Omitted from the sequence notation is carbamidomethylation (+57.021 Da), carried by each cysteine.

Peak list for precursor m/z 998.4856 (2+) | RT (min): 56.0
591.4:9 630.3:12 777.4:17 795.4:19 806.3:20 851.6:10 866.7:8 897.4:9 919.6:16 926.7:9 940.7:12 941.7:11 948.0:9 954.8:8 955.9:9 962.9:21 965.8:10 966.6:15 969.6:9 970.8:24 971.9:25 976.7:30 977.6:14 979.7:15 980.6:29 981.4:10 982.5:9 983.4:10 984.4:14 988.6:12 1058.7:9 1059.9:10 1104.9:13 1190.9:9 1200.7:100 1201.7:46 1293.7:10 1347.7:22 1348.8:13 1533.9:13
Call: SFAGVDAFPIALNTN[+0.9840]DVDK as its M+1 isotope 65%; SFAGVDAFPIALN[+0.9840]TNDVDK as its M+1 isotope 20%
Interpreted peaks under the best match:
591.4 9 y5
630.3 12 b7-18
777.4 17 b8-18
795.4 19 b8
806.3 20 y7
851.6 10 ?
866.7 8 ?
897.4 9 ?
919.6 16 y8
926.7 9 ?
940.7 12 ?
941.7 11 ?
948.0 9 ?
954.8 8 y18^2
955.9 9 ?
962.9 21 ?
965.8 10 ?
966.6 15 ?
969.6 9 ?
970.8 24 ?
971.9 25 ?
976.7 30 ?
977.6 14 ?
979.7 15 ?
980.6 29 ?
981.4 10 ?
982.5 9 ?
983.4 10 ?
984.4 14 ?
988.6 12 ?
1058.7 9 ?
1059.9 10 ?
1104.9 13 ?
1190.9 9 ?
1200.7 100 y11
1201.7 46 y11 M+1
1293.7 10 ?
1347.7 22 y12
1348.8 13 y12 M+1
1533.9 13 ?

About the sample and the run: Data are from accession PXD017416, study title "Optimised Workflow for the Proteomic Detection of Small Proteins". The sample derives from Bacillus subtilis subsp. subtilis str. 168. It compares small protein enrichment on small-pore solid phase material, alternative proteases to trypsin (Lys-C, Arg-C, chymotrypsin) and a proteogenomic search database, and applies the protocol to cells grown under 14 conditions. Cells sonicated; optional small-protein enrichment on 8.5 nm pore styrene-divinylbenzene resin; TCEP/iodoacetamide; digestion with trypsin, Lys-C or Arg-C (RapiGest in main experiment); C18 tips; nanoLC C18 20 cm; top20 CID on Orbitrap Elite or top10 HCD on Q Exactive. enzyme=trypsin. Fragmentation | CID. MS2 resolution: low (0.5 m/z tolerance).